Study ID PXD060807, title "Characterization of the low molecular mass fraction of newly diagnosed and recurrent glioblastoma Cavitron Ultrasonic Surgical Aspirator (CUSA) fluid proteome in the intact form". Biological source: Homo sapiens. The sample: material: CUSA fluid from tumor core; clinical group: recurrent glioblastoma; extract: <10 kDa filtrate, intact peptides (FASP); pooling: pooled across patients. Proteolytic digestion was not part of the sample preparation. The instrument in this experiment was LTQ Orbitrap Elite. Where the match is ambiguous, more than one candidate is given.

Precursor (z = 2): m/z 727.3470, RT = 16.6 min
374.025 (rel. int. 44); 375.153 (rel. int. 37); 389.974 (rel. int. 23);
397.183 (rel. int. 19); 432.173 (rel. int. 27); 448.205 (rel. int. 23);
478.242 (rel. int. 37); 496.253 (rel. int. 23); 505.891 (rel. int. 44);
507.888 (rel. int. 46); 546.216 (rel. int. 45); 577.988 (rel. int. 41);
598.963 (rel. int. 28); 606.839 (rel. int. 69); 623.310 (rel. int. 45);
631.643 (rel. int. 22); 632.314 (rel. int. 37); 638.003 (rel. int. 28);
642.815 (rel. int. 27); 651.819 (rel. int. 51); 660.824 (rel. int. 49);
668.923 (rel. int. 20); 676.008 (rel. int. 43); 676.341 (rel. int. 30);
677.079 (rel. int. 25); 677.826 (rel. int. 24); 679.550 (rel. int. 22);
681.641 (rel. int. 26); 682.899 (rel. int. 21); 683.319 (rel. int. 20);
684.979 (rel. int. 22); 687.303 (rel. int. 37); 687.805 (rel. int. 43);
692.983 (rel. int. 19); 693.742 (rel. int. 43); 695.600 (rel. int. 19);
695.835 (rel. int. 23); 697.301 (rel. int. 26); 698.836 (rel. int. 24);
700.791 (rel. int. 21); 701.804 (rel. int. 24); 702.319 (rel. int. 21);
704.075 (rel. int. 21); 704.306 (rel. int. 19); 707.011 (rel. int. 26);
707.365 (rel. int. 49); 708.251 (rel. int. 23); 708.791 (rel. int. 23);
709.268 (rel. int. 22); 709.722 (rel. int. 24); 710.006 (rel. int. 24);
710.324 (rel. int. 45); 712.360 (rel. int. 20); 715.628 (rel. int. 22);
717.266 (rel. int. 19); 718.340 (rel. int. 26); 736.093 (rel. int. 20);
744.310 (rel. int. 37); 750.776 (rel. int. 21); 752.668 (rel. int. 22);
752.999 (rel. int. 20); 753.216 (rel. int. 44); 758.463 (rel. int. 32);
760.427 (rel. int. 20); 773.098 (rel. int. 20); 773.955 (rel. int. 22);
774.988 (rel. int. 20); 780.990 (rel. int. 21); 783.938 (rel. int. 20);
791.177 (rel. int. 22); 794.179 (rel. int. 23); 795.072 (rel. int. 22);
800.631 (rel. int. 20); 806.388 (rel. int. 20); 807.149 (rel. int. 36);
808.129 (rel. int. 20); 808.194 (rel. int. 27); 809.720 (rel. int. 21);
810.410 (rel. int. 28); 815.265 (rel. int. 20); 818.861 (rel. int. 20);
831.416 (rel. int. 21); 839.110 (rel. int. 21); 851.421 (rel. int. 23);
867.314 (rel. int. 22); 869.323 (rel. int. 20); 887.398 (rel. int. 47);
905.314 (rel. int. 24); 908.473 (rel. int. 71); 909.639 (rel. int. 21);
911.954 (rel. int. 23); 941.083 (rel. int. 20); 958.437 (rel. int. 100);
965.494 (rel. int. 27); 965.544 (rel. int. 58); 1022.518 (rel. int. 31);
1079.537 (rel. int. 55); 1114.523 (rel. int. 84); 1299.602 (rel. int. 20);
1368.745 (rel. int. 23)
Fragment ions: 375.153 y4 | 397.183 b6 | 432.173 y5 | 478.242 b7-18 | 496.253 b7 | 546.216 y7 | 623.310 b17-18^2 | 632.314 b17^2 | 651.819 b18-18^2 | 660.824 b18^2 | 698.836 y18^2 | 718.340 p-18^2 | 887.398 y11 | 908.473 b12 | 958.437 y12 | 965.494 b13 | 1022.518 b14 | 1079.537 b15 | 1114.523 y14 | 1299.602 y17
First choice: GPGGAGVARGGAGGGPSGD 0.99
Modifications: none
Molecular formula: C57H92N22O23
Theoretical neutral mass: 1452.6706 Da
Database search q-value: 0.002
From protein: Neurogranin (NRGN, Q92686)
Protein positions: 60-78
Residues the ladder does not order: G3-A5, R9-A12, P16-S17